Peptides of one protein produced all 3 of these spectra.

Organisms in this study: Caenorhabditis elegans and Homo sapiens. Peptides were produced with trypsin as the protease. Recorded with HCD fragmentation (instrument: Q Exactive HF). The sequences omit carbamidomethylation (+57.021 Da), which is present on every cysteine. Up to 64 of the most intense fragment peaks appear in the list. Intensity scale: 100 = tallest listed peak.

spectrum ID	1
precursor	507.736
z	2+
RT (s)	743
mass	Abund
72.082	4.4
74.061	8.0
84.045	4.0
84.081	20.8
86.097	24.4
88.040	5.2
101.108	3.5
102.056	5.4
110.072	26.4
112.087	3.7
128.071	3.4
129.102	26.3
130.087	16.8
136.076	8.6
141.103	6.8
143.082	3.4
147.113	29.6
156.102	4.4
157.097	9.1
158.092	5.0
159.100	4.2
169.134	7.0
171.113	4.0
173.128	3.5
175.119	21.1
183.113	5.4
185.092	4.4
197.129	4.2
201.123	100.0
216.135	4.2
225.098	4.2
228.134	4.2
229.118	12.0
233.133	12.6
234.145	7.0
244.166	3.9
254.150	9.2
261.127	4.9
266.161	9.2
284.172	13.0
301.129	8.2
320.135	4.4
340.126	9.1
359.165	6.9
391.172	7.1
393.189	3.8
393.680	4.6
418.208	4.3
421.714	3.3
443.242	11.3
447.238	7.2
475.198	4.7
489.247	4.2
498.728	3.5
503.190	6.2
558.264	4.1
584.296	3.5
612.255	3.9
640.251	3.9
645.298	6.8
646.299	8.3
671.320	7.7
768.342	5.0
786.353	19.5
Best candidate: DIDSHYHK
Certainty: confident
Marked peaks: y1 = 147.11, y2 = 284.17, y3 = 447.24, y4 = 584.30, y5 = 671.32, y6 = 786.35, y6(2+) = 393.68, b2 = 229.12, y1-18 = 129.10, y1-17 = 130.09, y2-18 = 266.16, y6-18 = 768.34, a1 = 88.04, a2 = 201.12, p-18(2+) = 498.73, int. SH = 225.10, int. HY = 301.13, int. DSH = 340.13, int. DSHY = 503.19, Imm-K-17 = 84.08, Imm-L/I = 86.10, Imm-K = 101.11, Imm-H = 110.07, Imm-Y = 136.08

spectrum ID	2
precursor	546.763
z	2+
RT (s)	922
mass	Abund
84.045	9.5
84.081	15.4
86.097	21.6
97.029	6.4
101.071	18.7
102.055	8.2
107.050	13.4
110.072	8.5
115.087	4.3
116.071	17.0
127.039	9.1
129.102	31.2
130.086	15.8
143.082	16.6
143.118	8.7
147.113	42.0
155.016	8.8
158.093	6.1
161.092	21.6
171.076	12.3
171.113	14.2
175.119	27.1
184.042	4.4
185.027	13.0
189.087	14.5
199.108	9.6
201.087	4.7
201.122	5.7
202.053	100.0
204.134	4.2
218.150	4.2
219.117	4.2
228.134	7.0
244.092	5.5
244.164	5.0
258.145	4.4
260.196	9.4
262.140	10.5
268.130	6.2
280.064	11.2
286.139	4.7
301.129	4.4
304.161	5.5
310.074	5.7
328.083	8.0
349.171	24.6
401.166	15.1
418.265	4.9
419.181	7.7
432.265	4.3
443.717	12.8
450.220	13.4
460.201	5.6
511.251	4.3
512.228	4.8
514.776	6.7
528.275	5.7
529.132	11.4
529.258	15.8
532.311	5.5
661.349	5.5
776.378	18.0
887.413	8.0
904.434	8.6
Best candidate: STQDENSALK
Certainty: confident
Marked peaks: y1 = 147.11, y2 = 260.20, y4 = 418.27, y5 = 532.31, y6 = 661.35, y7 = 776.38, y8 = 904.43, b2 = 189.09, y1-18 = 129.10, y1-17 = 130.09, y5-17(2+) = 258.15, y8-17 = 887.41, y8-18(2+) = 443.72, b2-18 = 171.08, a2 = 161.09, Imm-E-18 = 84.05, Imm-K-17 = 84.08, Imm-L/I = 86.10, Imm-Q = 101.07, Imm-E = 102.06

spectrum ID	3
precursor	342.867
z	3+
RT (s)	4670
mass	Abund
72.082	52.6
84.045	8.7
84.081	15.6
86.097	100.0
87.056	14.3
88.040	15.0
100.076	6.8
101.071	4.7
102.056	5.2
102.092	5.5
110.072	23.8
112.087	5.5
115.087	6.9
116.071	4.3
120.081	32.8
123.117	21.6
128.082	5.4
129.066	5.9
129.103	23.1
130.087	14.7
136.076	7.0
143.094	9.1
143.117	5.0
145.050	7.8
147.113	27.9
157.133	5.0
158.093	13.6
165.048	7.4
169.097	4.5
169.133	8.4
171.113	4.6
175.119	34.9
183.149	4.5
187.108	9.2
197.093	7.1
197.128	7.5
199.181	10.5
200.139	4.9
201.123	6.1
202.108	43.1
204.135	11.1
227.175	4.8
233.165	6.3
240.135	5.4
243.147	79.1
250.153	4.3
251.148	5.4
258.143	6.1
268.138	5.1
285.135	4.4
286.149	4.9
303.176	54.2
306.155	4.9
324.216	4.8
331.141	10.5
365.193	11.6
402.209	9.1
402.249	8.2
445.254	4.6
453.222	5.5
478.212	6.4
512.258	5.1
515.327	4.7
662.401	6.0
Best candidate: NLHFLVGAR
Certainty: confident
Marked peaks: y1 = 175.12, y3 = 303.18, y4 = 402.25, y5 = 515.33, y6 = 662.40, b3 = 365.19, b4 = 512.26, y1-17 = 158.09, y3-17 = 286.15, a1 = 87.06, a2 = 200.14, int. GA-28 = 101.07, int. GA = 129.07, int. LH = 251.15, int. HF = 285.14, Imm-V = 72.08, Imm-L/I = 86.10, Imm-H = 110.07, Imm-R-17 = 112.09, Imm-F = 120.08

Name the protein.
SAP domain-containing ribonucleoprotein (ccar-1, A0A0S4XR43, Caenorhabditis elegans).

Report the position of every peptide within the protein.
NLHFLVGAR (444-452), DIDSHYHK (1088-1095), STQDENSALK (1109-1118).

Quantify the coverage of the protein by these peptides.
The sequence coverage is 27 of 1215 residues, equal to 2%.